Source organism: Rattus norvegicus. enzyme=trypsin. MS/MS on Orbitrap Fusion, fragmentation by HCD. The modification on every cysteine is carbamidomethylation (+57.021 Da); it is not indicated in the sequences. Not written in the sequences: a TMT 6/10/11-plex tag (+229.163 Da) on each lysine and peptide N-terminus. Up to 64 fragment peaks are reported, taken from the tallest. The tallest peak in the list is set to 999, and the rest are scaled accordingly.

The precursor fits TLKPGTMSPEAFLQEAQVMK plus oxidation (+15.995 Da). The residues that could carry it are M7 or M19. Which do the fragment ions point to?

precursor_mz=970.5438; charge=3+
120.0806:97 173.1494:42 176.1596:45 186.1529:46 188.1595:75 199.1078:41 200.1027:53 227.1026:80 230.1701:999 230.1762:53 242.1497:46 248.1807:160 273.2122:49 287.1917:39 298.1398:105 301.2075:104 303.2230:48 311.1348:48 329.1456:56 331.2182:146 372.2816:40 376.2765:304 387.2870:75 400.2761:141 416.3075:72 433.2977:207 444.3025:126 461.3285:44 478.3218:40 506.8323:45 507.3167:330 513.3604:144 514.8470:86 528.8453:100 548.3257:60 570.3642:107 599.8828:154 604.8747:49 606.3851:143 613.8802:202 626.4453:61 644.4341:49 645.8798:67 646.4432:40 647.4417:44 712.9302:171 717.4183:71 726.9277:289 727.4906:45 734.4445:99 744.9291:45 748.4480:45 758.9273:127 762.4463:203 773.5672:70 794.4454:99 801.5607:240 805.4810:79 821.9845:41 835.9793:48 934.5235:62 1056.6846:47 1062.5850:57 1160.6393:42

y2 at 507.3167, y3 at 606.3851 and b10++ at 758.9273 will fit M7 but will not fit M19. The site is M7: TLKPGTM(+15.99)SPEAFLQEAQVMK.

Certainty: 0.99
Fragment ions: 376.2765: y1 | 507.3167: y2 | 606.3851: y3 | 734.4445: y4 | 805.4810: y5 | 934.5235: y6 | 1062.5850: y7 | 331.2182: b1 | 444.3025: b2 | 801.5607: b3 | 478.3218: b5++ | 1056.6846: b6 | 528.8453: b6++ | 645.8798: b8++ | 758.9273: b10++ | 794.4454: b11++ | 717.4183: y4-NH3 | 303.2230: a1 | 416.3075: a2 | 773.5672: a3 | 298.1398: int(PEA) | 311.1348: int(QEA-H2O) | 329.1456: int(QEA) | 120.0806: F immonium | 230.1701: tag ion